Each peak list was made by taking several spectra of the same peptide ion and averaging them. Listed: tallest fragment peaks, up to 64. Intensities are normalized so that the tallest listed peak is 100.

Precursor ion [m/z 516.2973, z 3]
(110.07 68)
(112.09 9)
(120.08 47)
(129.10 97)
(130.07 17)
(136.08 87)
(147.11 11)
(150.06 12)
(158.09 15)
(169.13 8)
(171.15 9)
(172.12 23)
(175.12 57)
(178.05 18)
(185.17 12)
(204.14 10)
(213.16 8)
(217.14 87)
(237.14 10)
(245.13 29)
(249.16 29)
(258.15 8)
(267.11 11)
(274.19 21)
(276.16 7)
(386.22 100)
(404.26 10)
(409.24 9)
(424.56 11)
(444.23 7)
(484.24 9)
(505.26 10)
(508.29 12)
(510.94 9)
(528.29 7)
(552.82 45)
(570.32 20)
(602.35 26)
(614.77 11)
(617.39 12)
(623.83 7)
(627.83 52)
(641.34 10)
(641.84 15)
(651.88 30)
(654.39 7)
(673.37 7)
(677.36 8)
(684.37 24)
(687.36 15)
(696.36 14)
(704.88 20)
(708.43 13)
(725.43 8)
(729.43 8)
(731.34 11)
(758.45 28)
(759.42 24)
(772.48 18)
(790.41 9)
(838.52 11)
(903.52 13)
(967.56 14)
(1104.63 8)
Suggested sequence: MIVVHELAHLKEK, near certain
Molecular formula: C70H119N19O18S
Share of listed intensity explained: 37%
Cleavages seen: 11 of 12
Annotation:
110.07	immonium H
129.10	y1-H2O
130.07	y2-NH3++
147.11	y1
217.14	a2
245.13	b2
258.15	y2-H2O
276.16	y2
404.26	y3
508.29	int. HLKE
552.82	y9++
602.35	y10++
651.88	y11++
654.39	y5
708.43	y12++
725.43	y6
838.52	y7
967.56	y8
1104.63	y9

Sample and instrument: The sample was sourced from Escherichia coli. Fragmented using HCD.